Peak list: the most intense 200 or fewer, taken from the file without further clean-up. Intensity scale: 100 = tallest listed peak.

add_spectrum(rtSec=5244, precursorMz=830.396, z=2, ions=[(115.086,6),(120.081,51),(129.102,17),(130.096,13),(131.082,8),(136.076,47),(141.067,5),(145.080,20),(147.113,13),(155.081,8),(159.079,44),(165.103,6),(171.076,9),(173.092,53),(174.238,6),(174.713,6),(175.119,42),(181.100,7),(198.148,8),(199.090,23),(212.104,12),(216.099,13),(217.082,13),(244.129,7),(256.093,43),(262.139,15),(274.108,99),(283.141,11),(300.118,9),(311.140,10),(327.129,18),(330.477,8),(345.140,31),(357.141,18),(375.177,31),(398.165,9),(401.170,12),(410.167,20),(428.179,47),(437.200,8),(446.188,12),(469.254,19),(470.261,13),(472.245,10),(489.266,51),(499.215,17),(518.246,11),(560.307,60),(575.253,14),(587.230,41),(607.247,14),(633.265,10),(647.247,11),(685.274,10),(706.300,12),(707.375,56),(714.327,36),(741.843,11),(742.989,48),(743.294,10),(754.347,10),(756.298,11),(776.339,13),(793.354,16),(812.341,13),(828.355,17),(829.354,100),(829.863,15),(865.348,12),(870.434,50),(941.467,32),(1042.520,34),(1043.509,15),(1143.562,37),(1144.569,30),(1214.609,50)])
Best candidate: TGDTAATTAYFDNLAK
Probability correct: 0.99
PTMs: none | Molecular formula: C72H110N18O27 | Theoretical neutral mass: 1658.7788 Da | Intensity explained: 51% | Source protein: Cell wall glycoprotein (CKM354_000458700, A0A9P3CK71) | Position in protein: 299-314 | Neutral mass: 1658.777 Da | Stretches of unproven order: T1-G2, T4-A5, D12-A15
Fragment matches: {"147.113": "y(1) +K", "560.307": "y(5)", "707.375": "y(6) +F", "870.434": "y(7) +Y", "941.467": "y(8) +A", "1042.520": "y(9) +T", "1143.562": "y(10) +T", "1214.609": "y(11) +A", "159.079": "b(2) +TG", "274.108": "b(3) +D", "446.188": "b(5) +TA", "129.102": "y(1)-H2O", "141.067": "b(2)-H2O", "256.093": "b(3)-H2O", "357.141": "b(4)-H2O", "428.179": "b(5)-H2O", "499.215": "b(6)-H2O", "131.082": "a(2)", "155.081": "TA-H2O internal", "173.092": "TA internal", "217.082": "DT internal", "244.129": "TAA internal", "311.140": "YF internal", "345.140": "GDTA internal", "437.200": "TTAY internal", "120.081": "imm. F", "136.076": "imm. Y", "1144.569": "y(10) iso1"}

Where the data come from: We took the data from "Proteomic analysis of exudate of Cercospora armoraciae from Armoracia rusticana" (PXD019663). Species of origin: Cercospora armoraciae. Exudate collected after 20 days on PDA; cold acetone precipitation, urea/SDS solubilisation, DTT/iodoacetamide, filter-aided trypsin digestion; nano-LC C18 120 min gradient on Q Exactive, data-dependent HCD MS/MS, label-free. The sample: material: hyphal exudate droplets; medium: potato dextrose agar; time: 20 days growth. The enzyme used for digestion was trypsin. The mass spectrometer was Orbitrap Fusion Lumos.